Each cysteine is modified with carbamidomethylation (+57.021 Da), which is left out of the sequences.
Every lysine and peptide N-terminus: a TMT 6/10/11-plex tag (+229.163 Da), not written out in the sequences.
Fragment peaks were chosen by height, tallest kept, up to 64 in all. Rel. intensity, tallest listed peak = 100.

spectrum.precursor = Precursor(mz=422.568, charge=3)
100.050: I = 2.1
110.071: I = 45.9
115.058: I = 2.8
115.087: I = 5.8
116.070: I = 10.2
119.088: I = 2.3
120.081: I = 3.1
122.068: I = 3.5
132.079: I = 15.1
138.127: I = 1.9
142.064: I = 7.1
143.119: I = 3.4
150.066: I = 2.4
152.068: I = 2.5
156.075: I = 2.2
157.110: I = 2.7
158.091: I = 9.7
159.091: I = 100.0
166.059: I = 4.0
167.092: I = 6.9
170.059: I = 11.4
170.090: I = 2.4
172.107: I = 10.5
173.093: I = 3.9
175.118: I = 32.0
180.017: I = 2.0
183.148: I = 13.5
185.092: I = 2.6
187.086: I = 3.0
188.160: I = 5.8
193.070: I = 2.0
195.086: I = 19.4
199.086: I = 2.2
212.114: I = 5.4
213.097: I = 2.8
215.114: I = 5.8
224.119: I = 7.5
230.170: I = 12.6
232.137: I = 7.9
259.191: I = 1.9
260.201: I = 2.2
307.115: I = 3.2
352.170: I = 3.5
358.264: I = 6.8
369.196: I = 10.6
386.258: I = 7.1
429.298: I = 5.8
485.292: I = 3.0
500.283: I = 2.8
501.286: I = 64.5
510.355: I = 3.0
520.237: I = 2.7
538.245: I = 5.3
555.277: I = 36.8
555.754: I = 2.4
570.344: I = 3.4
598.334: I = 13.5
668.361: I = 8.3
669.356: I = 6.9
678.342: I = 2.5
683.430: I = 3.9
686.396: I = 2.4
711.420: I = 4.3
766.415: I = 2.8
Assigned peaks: 175.118 y1 +R, 232.137 y2 +G, 369.196 y3 +H, 555.277 y4 +W, 668.361 y5 +I, 386.258 b2 +GV, 501.286 b3 +D, 598.334 b4 +P, 711.420 b5 +I, 158.091 y1-NH3, 215.114 y2-NH3, 352.170 y3-NH3, 538.245 y4-NH3, 259.191 a1, 358.264 a2, 570.344 a4, 683.430 a5, 167.092 internal HG-CO, 195.086 internal HG, 110.071 immonium H, 159.091 immonium W, 230.170 intact tag
ID: GVDPIWHGR
Probability: 99%
PTMs: only the fixed ones; Formula: C55[13C]4H89N16[15N]O14; Theoretical neutral mass: 1264.6879 Da; Share of listed intensity explained: 69%; Bonds covered: 7 of 8; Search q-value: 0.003; From protein: V-type proton ATPase subunit a (HaLaN_27653, A0A6A0A8M0); Location: 475-483; Observed mass: 1264.682 Da; Residues whose order the peaks leave open: G1-V2

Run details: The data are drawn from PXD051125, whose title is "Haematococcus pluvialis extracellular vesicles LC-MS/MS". The study profiles the proteins of extracellular vesicles isolated from the culture medium of the microalga Haematococcus pluvialis at three growth stages (green vegetative motile, green nonmotile, red nonmotile cyst), grown under high light and sodium acetate stress. Two biological replicates per stage were TMT-labelled, pooled, and fractionated by HPLC before LC-MS/MS. Recorded for this sample: organism: Haematococcus pluvialis; material: extracellular vesicles from culture medium; treatment: high light (350 µmol/m2/s) and sodium acetate (45 mM) stress; extract: exosome protein extraction kit, tryptic peptides; method: TMT labelling, HPLC fractionation, LC-MS/MS. Protease for the digest: trypsin.